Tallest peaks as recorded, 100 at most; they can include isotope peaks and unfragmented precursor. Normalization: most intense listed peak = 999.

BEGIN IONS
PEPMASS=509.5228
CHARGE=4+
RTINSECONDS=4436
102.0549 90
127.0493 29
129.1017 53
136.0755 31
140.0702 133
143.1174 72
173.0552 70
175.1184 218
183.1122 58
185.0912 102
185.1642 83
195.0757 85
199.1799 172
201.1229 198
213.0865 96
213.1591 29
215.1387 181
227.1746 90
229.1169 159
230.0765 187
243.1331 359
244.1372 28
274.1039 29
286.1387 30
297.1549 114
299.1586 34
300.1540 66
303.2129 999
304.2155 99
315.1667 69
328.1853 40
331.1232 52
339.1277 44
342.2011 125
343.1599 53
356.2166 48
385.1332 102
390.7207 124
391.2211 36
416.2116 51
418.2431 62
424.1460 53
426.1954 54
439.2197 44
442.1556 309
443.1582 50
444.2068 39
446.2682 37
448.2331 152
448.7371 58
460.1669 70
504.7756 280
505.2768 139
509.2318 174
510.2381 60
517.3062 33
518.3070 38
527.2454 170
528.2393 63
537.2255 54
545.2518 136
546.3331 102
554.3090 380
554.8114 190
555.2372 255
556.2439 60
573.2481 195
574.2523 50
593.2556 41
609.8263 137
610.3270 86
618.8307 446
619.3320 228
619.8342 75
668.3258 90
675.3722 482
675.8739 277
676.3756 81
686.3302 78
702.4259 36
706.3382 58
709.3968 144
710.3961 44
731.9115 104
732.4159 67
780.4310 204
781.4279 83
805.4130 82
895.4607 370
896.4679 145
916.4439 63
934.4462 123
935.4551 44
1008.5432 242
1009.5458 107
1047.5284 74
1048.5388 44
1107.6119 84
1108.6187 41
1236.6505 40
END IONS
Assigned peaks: 102.05 [a1] | 136.08 [immonium Y] | 173.06 [internal GD] | 175.12 [y1] | 185.16 [internal VL-CO] | 199.18 [internal II-CO] | 201.12 [internal EV-CO] | 213.09 [b2-H2O] | 213.16 [internal VL] | 215.14 [internal LE-CO] | 227.17 [internal II] | 229.12 [internal EV] | 230.08 [internal GDG] | 243.13 [internal LE] | 244.14 [internal LE isotope] | 274.10 [internal TGD] | 286.14 [internal DGI] | 299.16 [y7³⁺] | 300.15 [internal LDA] | 303.21 [y2] | 304.22 [y2 isotope] | 328.19 [internal VLD] | 331.12 [internal TGDG] | 342.20 [internal LEV] | 343.16 [internal GDGI] | 356.22 [internal ILE] | 385.13 [b4-H2O] | 390.72 [y6²⁺] | 391.22 [y6²⁺ isotope] | 418.24 [y3] | 442.16 [b5-H2O] | 443.16 [b5-H2O isotope] | 448.23 [y7²⁺] | 448.74 [y7²⁺ isotope] | 460.17 [b5] | 504.78 [y8²⁺] | 505.28 [y8²⁺ isotope] | 545.25 [a6] | 546.33 [y4] | 554.31 [y9²⁺] | 554.81 [y9²⁺ isotope] | 555.24 [b6-H2O] | 556.24 [b6-H2O isotope] | 573.25 [b6] | 574.25 [b6 isotope] | 609.83 [y10-H2O²⁺] | 610.33 [y10-H2O²⁺ isotope] | 618.83 [y10²⁺] | 619.33 [y10²⁺ isotope] | 619.83 [y10²⁺ 2nd isotope] | 668.33 [b7-H2O] | 675.37 [y11²⁺] | 675.87 [y11²⁺ isotope] | 676.38 [y11²⁺ 2nd isotope] | 686.33 [b7] | 709.40 [y5] | 710.40 [y5 isotope] | 731.91 [y12²⁺] | 732.42 [y12²⁺ isotope] | 780.43 [y6] | 781.43 [y6 isotope] | 895.46 [y7] | 896.47 [y7 isotope] | 1008.54 [y8] | 1009.55 [y8 isotope] | 1107.61 [y9] | 1108.62 [y9 isotope] | 1236.65 [y10]
Proposed sequence: ETGDGIILEVLDAYKDKR (confident)
Backbone bonds with an ion: 13 of 17
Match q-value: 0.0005
Precursor neutral mass: 2034.062 Da
Stretches of unproven order: E1-G5

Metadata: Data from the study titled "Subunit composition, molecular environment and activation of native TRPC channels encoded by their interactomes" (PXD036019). The study covers Mus musculus and Rattus norvegicus. Sample conditions: material: brain plasma membrane-enriched fraction; genotype: TRPC1 knockout; treatment: affinity purification with anti-TRPC1 antibodies (1A+1B); extract: solubilised in ComplexioLyte CL-91. Protease for the digest: trypsin.